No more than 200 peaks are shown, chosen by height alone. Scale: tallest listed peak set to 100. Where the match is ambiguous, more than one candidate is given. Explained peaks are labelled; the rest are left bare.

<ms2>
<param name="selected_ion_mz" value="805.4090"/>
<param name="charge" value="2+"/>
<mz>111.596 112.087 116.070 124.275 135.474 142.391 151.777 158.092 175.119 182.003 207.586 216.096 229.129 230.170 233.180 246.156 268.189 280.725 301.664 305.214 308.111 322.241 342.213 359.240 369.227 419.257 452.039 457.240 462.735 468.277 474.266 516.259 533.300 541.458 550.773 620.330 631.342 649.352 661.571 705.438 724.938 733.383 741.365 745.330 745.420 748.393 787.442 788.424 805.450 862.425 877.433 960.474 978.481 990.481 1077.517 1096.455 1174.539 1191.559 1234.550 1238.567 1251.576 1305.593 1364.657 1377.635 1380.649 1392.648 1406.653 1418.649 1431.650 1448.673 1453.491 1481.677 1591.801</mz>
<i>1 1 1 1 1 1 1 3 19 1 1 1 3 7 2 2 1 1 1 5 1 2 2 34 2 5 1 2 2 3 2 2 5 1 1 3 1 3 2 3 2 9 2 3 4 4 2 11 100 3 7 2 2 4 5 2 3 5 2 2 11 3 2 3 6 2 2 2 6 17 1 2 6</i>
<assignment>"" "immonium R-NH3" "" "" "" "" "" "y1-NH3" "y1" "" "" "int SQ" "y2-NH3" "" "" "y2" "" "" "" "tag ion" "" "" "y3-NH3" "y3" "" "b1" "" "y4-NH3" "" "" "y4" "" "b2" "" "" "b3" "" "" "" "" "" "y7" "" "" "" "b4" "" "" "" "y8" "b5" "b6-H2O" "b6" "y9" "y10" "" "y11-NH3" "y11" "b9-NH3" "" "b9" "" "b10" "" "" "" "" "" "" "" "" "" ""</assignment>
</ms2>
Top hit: [TMTpro]-NNSQETASDIAR (prob. 0.99)
Formula: C58[13C]7H109N19[15N]2O26; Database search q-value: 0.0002; From protein: Ankyrin repeat domain-containing protein 49 (Ankrd49, Q8VE42); Neutral mass: 1608.803 Da; Order not shown by the fragments: A7-S8

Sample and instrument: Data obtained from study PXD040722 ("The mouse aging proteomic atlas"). The sample derives from Mus musculus. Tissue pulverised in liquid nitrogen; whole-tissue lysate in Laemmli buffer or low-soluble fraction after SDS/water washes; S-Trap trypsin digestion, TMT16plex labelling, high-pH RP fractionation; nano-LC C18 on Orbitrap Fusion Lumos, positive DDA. The sample: strain: C57BL/6J; genotype: wild type; mixed in run: ages 6, 15, 24 and 30 months. The digest was prepared with trypsin. The instrument was Orbitrap Fusion Lumos.